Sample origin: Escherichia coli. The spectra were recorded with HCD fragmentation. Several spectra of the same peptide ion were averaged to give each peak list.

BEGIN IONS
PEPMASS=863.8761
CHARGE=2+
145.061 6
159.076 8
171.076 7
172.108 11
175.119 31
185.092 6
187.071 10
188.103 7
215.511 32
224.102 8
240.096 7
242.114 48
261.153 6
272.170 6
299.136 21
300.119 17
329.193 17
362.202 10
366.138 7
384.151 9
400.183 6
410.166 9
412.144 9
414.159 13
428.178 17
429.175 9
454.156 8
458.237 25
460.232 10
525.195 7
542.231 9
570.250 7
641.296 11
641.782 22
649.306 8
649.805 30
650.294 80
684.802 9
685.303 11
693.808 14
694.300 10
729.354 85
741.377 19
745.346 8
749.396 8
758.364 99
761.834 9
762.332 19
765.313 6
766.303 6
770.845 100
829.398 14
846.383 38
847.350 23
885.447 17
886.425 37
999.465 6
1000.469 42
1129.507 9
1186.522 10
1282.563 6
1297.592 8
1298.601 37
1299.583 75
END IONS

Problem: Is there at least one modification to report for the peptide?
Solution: Yes, list oxidation on P6 and oxidation on Q14.

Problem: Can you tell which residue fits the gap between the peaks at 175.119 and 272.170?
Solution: gap=97.051; residue=proline (P); residue mass=97.053

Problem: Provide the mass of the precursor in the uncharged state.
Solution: 1725.738 Da, obtained as 2 × (m/z − 1.00728).

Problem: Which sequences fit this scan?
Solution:
1. GEPGSP[+15.9949]GENGAPGQ[+15.9949]MGPR (near certain, 99%)

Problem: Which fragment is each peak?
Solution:
internal GS 145.061
a2 159.076
internal P[+15.9949]G 171.076
y1 175.119
b2 187.071
internal PGS-H2O 224.102
internal PGS 242.114
y2 272.170
internal PGQ[+15.9949] 299.136
internal P[+15.9949]GE 300.119
y3 329.193
a5 400.183
b5-H2O 410.166
internal P[+15.9949]GEN 414.159
b5 428.178
b5 isotope 429.175
y4 460.232
y13-H2O²⁺ 641.296
y13-NH3²⁺ 641.782
y13²⁺ 650.294
y14-H2O²⁺ 684.802
y14-NH3²⁺ 685.303
y14²⁺ 693.808
y14²⁺ isotope 694.300
y7 758.364
y16-H2O²⁺ 761.834
y16-NH3²⁺ 762.332
y16²⁺ 770.845
y8 829.398
y9 886.425
y10 1000.469
y11 1129.507
y12 1186.522
y13-NH3 1282.563
y13 1299.583

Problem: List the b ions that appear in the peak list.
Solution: b2 and b5.

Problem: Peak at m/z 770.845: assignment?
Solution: Peak at m/z 770.845, assigned y16²⁺: the last 16 residues (PGSPGENGAPGQMGPR), charge 2+.

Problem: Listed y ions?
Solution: y1, y2, y3, y4, y7, y8, y9, y10, y11, y12, y13, y14 and y16.

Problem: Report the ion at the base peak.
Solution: The peak at m/z 770.845 belongs to y16²⁺, i.e. the last 16 residues (PGSPGENGAPGQMGPR), charge 2+.